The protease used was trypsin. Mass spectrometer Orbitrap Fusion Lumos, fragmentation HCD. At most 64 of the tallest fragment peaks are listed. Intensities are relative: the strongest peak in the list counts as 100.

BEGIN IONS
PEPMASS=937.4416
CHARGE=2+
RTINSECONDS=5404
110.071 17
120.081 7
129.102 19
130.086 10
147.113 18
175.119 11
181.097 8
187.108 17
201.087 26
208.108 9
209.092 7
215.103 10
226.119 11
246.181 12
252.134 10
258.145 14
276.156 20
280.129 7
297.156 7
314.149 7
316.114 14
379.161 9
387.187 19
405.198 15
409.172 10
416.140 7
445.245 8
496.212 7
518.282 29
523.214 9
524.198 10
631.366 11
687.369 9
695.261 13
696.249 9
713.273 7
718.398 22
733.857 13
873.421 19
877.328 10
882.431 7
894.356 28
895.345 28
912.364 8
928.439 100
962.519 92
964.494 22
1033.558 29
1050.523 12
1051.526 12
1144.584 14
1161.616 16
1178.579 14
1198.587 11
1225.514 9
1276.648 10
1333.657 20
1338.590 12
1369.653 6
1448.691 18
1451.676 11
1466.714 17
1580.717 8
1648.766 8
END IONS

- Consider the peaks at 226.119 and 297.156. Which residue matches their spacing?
  The separation is 71.037, consistent with alanine (A) at residue mass 71.037.

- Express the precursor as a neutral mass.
  In daltons, 1872.869, from (m/z − 1.00728) × 2.

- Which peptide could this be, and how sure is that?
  {"QPAEDGDQAPFSLLEEK": "99%"}

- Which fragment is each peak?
  parent-H2O++ (928.439); y8+ (962.519); y9+ (1033.558); y4+ (518.282); b9-H2O+ (894.356); b9-NH3+ (895.345); int. AE (201.087); y6+ (718.398); y12+ (1333.657); y2+ (276.156); y16++ (873.421); y1-H2O+ (129.102); y3-H2O+ (387.187); y1+ (147.113); y13+ (1448.691); y10+ (1161.616); y3+ (405.198); y10-NH3+ (1144.584); int. AED (316.114); y2-H2O+ (258.145); b7-H2O+ (695.261); b13-H2O+ (1338.590); b2+ (226.119); y5+ (631.366); b14-H2O+ (1451.676); b5-NH3+ (524.198); y11+ (1276.648); b4-NH3+ (409.172); y1-NH3+ (130.086); b5-H2O+ (523.214); b2-H2O+ (208.108); int. PFSLLE (687.369); b12-H2O+ (1225.514); b7-NH3+ (696.249); y15+ (1648.766); int. PFSL (445.245); b9+ (912.364); b15-H2O+ (1580.717); imm. F (120.081); b2-NH3+ (209.092); b3-NH3+ (280.129); b7+ (713.273); int. DGDQ (416.140); b3+ (297.156)

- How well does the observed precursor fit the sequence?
  Compared with the calculated m/z (937.4443), the error amounts to -2.9 ppm.

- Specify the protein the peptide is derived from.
  Coronin-2A (Coro2a, Q8C0P5), residues 432 to 448.

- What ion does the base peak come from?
  m/z: 928.439 | Ion: parent-H2O++ | Description: the whole peptide after loss of water